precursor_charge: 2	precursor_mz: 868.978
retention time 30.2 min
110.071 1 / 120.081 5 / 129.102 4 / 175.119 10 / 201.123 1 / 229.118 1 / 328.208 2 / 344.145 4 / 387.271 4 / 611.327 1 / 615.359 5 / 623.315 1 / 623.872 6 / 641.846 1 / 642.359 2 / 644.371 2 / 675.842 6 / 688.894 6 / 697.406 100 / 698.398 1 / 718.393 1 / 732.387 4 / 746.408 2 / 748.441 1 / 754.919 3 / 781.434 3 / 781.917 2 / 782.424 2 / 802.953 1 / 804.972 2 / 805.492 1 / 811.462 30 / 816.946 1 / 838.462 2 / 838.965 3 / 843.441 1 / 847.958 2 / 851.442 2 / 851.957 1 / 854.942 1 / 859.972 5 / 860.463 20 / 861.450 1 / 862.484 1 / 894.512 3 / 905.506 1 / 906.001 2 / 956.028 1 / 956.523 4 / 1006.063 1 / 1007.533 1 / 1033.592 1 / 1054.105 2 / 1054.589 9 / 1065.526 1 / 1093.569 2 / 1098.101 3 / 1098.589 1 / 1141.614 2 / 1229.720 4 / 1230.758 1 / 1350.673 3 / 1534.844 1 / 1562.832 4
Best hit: DLDFPVRIHGAEIVR
Certainty: 99%
Mods: none
Theoretical neutral mass: 1735.9370 Da
Intensity explained: 81%
Backbone bonds with an ion: 11 of 14
Protein: Pantothenate synthetase (panC, B2UND0)
Residues: 166-180
Protein's organism: Akkermansia muciniphila
Observed mass: 1735.941 Da
Matched peaks:
y(1): 175.119
y(3): 387.271
y(6): 644.371
y(7): 781.434
y(8): 894.512
y(11)^2: 623.872
y(12)^2: 697.406
y(13)^2: 754.919
y(14)^2: 811.462
b(2): 229.118
b(3): 344.145
b(7): 843.441
b(8): 956.523
b(9): 1093.569
b(11)^2: 611.327
b(12): 1350.673
b(12)^2: 675.842
b(13)^2: 732.387
b(14): 1562.832
b(14)^2: 781.917
y(9)-NH3: 1033.592
y(11)-NH3: 1229.720
y(11)-NH3^2: 615.359
y(12)-NH3^2: 688.894
y(13)-NH3^2: 746.408
y(14)-NH3^2: 802.953
a(2): 201.123
a(14): 1534.844
p-H2O^2: 859.972
p-NH3^2: 860.463
imm(H): 110.071
imm(F): 120.081
b(14)^2 iso1: 782.424

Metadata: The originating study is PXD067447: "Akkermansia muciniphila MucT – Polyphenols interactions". Source organism: Akkermansia muciniphila ATCC BAA-835. The sample: strain: MucT (ATCC BAA-835); material: cells; medium: basal medium; treatment: vehicle control; time: 21 h. Digestion of the proteins employed trypsin. Fragmentation by HCD; spectra measured on Orbitrap Exploris 480.